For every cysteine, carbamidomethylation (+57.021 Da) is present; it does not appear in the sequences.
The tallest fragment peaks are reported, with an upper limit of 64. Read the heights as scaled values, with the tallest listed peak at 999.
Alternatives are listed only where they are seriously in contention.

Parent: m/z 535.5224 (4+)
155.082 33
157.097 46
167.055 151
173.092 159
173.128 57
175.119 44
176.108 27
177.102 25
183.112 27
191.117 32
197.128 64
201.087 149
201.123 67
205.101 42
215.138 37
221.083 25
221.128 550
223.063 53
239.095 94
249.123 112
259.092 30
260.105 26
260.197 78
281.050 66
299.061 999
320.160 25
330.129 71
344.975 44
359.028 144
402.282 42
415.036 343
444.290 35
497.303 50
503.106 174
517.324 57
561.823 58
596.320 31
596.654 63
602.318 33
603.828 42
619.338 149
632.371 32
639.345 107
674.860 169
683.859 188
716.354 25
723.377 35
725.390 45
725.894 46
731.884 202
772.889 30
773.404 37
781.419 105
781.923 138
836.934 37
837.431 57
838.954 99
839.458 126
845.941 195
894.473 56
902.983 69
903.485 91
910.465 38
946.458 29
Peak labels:
260.20: y2+
903.49: y8+
603.83: y10++
639.35: y11++
674.86: y12++
731.88: y13++
781.42: y14++
845.94: y15++
910.47: y16++
249.12: b2+
320.16: b3+
723.38: y13-NH3++
836.93: y15-H2O++
837.43: y15-NH3++
221.13: a2+
330.13: int(AEE)
781.92: y14++ iso1
Possible peptides: {"TFAEEVNAAFREAADKELK": "confident, 99%"}
Mods: none; Chemical formula: C94H147N25O32; Calculated monoisotopic mass: 2138.0644 Da; Stretches of unproven order: T1-F2, F10-R11, E12-E17, L18-K19

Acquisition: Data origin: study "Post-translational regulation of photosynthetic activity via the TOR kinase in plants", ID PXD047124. The sample was taken from Nicotiana benthamiana. Conditions of this sample: material: leaf. The proteins underwent trypsin digestion. The fragmentation method was HCD, and the measurements were made on Q Exactive.